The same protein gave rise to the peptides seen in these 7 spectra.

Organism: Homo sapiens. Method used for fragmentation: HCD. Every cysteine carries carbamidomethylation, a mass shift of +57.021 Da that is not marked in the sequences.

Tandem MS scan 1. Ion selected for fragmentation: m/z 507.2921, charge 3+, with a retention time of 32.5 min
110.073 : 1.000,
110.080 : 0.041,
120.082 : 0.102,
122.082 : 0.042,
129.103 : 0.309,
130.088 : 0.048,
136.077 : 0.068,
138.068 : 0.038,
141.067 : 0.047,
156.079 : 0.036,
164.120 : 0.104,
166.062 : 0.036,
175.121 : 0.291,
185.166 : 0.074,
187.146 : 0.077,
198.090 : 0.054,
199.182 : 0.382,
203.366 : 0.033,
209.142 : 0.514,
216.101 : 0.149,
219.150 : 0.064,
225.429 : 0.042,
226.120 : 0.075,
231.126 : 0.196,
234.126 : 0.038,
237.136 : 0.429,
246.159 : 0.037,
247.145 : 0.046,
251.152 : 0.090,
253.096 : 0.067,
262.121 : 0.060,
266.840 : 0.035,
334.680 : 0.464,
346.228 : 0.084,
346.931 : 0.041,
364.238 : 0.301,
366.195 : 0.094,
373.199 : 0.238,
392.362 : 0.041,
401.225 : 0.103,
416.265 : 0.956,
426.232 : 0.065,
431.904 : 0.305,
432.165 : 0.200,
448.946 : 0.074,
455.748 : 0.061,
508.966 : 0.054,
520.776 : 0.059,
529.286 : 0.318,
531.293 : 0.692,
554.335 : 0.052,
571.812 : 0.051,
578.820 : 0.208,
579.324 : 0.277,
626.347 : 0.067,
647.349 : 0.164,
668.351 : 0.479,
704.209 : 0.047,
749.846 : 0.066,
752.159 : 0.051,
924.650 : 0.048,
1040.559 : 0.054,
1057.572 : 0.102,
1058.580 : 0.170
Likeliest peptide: LIHVFNKHDGALR (confident)
Peak annotations: 110.073 is Imm-H; 120.082 is Imm-F; 175.121 is y1; 199.182 is a2; 209.142 is HV-CO internal; 219.150 is VF-CO internal; 234.126 is FN-CO internal; 237.136 is HV internal; 247.145 is VF internal; 251.152 is IH internal; 253.096 is HD internal; 262.121 is FN internal; 334.680 is y6++; 346.228 is b3-H2O; 364.238 is b3; 416.265 is y4; 431.904 is y11+++; 455.748 is y8++; 520.776 is y9-NH3++; 529.286 is y9++; 531.293 is y5; 578.820 is y10++; 579.324 is y10++ 13C; 647.349 is y11++; 668.351 is y6; 1057.572 is y9

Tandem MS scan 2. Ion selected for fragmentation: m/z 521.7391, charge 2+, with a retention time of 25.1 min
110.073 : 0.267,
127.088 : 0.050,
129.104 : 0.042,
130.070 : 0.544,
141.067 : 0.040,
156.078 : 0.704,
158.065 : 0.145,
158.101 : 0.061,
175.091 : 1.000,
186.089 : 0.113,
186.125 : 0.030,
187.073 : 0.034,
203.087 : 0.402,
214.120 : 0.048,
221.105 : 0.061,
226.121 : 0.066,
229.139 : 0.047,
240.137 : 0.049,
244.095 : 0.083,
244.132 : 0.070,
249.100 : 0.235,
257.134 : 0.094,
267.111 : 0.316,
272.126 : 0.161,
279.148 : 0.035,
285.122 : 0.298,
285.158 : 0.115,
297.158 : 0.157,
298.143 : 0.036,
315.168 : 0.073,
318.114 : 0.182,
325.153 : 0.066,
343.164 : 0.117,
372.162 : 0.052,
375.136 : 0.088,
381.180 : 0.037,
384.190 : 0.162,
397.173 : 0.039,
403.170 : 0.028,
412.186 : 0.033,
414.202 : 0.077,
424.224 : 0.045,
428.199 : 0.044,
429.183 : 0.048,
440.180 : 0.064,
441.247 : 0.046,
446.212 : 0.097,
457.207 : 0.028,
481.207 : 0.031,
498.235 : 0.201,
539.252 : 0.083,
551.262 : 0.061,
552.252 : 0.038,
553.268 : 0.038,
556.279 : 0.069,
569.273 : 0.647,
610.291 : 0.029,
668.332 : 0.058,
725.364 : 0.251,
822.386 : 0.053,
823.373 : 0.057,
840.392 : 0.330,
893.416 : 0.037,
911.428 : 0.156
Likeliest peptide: MADGVANVEH (confident)
Peak annotations: 110.073 is Imm-H; 156.078 is y1; 175.091 is a2; 186.089 is AN internal; 186.125 is NV-CO internal; 187.073 is AD internal; 203.087 is b2; 214.120 is NV internal; 244.095 is ADG internal; 267.111 is y2-H2O; 272.126 is DGV internal; 285.122 is y2; 285.158 is VAN internal; 318.114 is b3; 325.153 is NVE-H2O internal; 343.164 is NVE internal; 375.136 is b4; 384.190 is y3; 412.186 is y8-NH3++; 414.202 is ANVE internal; 481.207 is y4-NH3; 498.235 is y4; 551.262 is y5-H2O; 569.273 is y5; 725.364 is y7; 822.386 is y8-H2O; 823.373 is y8-NH3; 840.392 is y8; 893.416 is y9-H2O; 911.428 is y9

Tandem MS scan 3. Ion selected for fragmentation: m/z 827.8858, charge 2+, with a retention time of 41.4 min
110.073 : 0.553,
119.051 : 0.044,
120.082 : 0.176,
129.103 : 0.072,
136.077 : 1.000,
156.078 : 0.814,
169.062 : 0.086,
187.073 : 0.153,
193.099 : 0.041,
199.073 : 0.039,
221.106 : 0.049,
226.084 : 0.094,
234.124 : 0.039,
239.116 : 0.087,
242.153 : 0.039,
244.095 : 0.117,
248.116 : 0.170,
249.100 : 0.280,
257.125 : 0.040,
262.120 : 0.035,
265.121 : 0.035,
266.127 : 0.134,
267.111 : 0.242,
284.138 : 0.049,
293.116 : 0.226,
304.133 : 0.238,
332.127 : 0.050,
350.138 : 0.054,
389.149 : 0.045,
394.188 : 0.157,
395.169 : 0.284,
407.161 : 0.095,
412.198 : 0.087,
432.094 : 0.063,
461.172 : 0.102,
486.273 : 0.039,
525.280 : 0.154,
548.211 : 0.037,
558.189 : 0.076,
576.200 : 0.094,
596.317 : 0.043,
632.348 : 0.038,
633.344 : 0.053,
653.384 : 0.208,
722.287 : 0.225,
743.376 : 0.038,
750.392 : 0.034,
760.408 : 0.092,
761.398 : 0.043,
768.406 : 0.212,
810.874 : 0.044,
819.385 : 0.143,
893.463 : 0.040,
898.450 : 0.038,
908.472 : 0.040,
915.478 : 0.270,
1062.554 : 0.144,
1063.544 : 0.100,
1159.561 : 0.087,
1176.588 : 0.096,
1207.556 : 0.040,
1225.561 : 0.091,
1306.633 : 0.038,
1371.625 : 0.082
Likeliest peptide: EGYENFFDKLQQH (confident)
Peak annotations: 110.073 is Imm-H; 120.082 is Imm-F; 136.077 is Imm-Y; 156.078 is y1; 169.062 is b2-H2O; 187.073 is b2; 226.084 is EN-H2O internal; 234.124 is NF-CO internal; 242.153 is LQ internal; 244.095 is EN internal; 257.125 is QQ internal; 262.120 is NF internal; 265.121 is YE-CO internal; 266.127 is y2-H2O; 267.111 is y2-NH3; 284.138 is y2; 293.116 is YE internal; 332.127 is b3-H2O; 350.138 is b3; 389.149 is YEN-H2O internal; 394.188 is y3-H2O; 395.169 is y3-NH3; 407.161 is YEN internal; 412.198 is y3; 461.172 is b4-H2O; 525.280 is y4; 576.200 is b5-NH3; 653.384 is y5; 722.287 is b6-H2O; 750.392 is y6-H2O; 768.406 is y6; 898.450 is y7-NH3; 915.478 is y7; 1062.554 is y8; 1159.561 is y9-NH3; 1176.588 is y9; 1225.561 is b10-H2O; 1371.625 is b11

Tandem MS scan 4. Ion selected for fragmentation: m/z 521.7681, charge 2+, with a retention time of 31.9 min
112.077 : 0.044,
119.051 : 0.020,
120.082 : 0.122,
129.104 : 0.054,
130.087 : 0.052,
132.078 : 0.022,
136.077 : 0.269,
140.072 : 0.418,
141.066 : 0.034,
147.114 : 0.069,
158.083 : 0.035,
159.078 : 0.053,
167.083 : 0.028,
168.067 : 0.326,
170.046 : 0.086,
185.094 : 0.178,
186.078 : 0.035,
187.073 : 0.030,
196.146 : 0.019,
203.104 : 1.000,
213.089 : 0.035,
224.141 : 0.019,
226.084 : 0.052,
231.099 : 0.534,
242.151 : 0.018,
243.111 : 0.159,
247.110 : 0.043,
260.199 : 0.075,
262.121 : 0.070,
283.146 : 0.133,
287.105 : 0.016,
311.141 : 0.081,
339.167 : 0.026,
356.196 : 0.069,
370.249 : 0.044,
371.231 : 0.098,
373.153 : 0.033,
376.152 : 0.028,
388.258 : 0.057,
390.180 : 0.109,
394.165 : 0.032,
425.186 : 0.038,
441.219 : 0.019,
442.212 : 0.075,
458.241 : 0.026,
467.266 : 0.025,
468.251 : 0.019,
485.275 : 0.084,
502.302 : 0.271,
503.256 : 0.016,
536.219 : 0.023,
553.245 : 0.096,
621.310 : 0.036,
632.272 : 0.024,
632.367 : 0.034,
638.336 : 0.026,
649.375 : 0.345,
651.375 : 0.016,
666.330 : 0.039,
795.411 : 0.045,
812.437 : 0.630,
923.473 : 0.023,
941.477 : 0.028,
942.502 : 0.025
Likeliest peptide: TEYFNQLK (confident)
Peak annotations: 120.082 is Imm-F; 129.104 is y1-H2O; 130.087 is y1-NH3; 136.077 is Imm-Y; 147.114 is y1; 203.104 is a2; 213.089 is b2-H2O; 231.099 is b2; 242.151 is QL internal; 243.111 is NQ internal; 260.199 is y2; 262.121 is FN internal; 283.146 is YF-CO internal; 311.141 is YF internal; 356.196 is NQL internal; 370.249 is y3-H2O; 371.231 is y3-NH3; 376.152 is b3-H2O; 388.258 is y3; 390.180 is FNQ internal; 394.165 is b3; 425.186 is YFN internal; 485.275 is y4-NH3; 502.302 is y4; 553.245 is YFNQ internal; 649.375 is y5; 795.411 is y6-NH3; 812.437 is y6; 923.473 is y7-H2O; 941.477 is y7

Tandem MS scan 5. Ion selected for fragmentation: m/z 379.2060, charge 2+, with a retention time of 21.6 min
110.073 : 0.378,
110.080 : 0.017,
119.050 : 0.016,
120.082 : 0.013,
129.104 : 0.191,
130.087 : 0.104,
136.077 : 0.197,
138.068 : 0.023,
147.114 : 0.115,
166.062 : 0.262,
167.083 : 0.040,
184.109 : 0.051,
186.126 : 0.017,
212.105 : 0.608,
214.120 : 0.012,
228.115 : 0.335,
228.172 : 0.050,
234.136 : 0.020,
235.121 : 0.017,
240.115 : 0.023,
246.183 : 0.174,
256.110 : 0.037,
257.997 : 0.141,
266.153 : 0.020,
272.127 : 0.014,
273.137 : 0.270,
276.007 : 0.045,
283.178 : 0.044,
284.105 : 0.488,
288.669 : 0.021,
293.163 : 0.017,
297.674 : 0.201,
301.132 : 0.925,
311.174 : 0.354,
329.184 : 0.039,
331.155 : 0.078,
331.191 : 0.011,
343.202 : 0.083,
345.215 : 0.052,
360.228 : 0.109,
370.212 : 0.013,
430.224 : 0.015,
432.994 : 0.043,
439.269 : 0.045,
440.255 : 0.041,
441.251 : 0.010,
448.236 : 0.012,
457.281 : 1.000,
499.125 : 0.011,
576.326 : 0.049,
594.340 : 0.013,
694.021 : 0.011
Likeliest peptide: YHPNVK (confident)
Peak annotations: 110.073 is Imm-H; 129.104 is y1-H2O; 130.087 is y1-NH3; 136.077 is Imm-Y; 147.114 is y1; 184.109 is PN-CO internal; 186.126 is NV-CO internal; 212.105 is PN internal; 214.120 is NV internal; 228.172 is y2-H2O; 235.121 is HP internal; 246.183 is y2; 273.137 is a2; 297.674 is y5++; 301.132 is b2; 311.174 is PNV internal; 343.202 is y3-NH3; 360.228 is y3; 439.269 is y4-H2O; 440.255 is y4-NH3; 448.236 is HPNV internal; 457.281 is y4; 594.340 is y5

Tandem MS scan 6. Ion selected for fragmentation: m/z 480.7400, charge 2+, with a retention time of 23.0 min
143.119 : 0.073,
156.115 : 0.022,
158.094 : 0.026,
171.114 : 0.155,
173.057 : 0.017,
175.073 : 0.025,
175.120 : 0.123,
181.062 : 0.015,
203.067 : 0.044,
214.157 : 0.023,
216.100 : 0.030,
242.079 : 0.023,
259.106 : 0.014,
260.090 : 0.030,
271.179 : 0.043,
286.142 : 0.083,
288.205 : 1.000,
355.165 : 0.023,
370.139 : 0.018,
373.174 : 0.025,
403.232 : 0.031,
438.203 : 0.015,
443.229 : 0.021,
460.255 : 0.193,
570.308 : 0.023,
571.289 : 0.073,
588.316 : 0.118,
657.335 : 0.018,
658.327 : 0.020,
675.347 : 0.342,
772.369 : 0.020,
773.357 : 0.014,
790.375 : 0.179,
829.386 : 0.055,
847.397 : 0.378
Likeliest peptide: LGDSQGDLR (probable)
Peak annotations: 143.119 is a2; 158.094 is y1-NH3; 171.114 is b2; 173.057 is GD internal; 175.073 is DS-CO internal; 175.120 is y1; 203.067 is DS internal; 216.100 is SQ internal; 242.079 is GDS-H2O internal; 260.090 is GDS internal; 271.179 is y2-NH3; 286.142 is b3; 288.205 is y2; 355.165 is b4-H2O; 373.174 is b4; 403.232 is y3; 443.229 is y4-NH3; 460.255 is y4; 570.308 is y5-H2O; 571.289 is y5-NH3; 588.316 is y5; 657.335 is y6-H2O; 658.327 is y6-NH3; 675.347 is y6; 772.369 is y7-H2O; 790.375 is y7; 829.386 is y8-H2O; 847.397 is y8

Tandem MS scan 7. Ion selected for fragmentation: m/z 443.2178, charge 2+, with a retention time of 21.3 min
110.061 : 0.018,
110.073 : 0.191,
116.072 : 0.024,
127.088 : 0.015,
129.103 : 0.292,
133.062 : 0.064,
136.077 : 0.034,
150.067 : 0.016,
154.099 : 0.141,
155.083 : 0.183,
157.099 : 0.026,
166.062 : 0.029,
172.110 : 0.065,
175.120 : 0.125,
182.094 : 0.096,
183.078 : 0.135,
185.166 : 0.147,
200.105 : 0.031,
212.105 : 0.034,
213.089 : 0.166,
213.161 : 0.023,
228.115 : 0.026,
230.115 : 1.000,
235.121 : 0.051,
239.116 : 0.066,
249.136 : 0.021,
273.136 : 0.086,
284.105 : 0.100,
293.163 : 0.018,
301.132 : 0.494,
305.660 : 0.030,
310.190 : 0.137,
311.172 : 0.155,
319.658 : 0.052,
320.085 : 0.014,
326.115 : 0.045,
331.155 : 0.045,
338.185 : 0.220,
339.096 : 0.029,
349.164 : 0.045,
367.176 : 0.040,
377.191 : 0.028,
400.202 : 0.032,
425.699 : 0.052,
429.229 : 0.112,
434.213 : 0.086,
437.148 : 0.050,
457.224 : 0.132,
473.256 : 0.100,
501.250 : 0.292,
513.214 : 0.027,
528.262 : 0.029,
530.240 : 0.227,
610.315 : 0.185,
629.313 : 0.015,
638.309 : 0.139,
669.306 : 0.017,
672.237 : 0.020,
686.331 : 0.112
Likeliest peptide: QAGVYHPN (confident)
Peak annotations: 110.073 is Imm-H; 129.103 is GV-CO internal; 133.062 is y1; 136.077 is Imm-Y; 157.099 is GV internal; 172.110 is a2; 182.094 is b2-H2O; 183.078 is b2-NH3; 200.105 is b2; 212.105 is y2-H2O; 213.089 is y2-NH3; 230.115 is y2; 235.121 is HP internal; 239.116 is b3-H2O; 273.136 is YH-CO internal; 301.132 is YH internal; 319.658 is b6-H2O++; 338.185 is b4-H2O; 349.164 is y3-H2O; 367.176 is y3; 377.191 is b7++; 400.202 is VYH internal; 434.213 is precursor-H2O++; 457.224 is GVYH internal; 501.250 is b5-H2O; 513.214 is y4-NH3; 530.240 is y4; 629.313 is y5; 638.309 is b6-H2O; 669.306 is y6-NH3; 686.331 is y6

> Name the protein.
Cytosolic 5'-nucleotidase 3A (NT5C3A, Q9H0P0).

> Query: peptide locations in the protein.
EGYENFFDKLQQH (183-195), QAGVYHPN (216-223), YHPNVK (220-225), LIHVFNKHDGALR (246-258), TEYFNQLK (260-267), LGDSQGDLR (275-283), MADGVANVEH (284-293).

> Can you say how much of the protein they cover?
Together they cover 63 out of 336 residues (19%).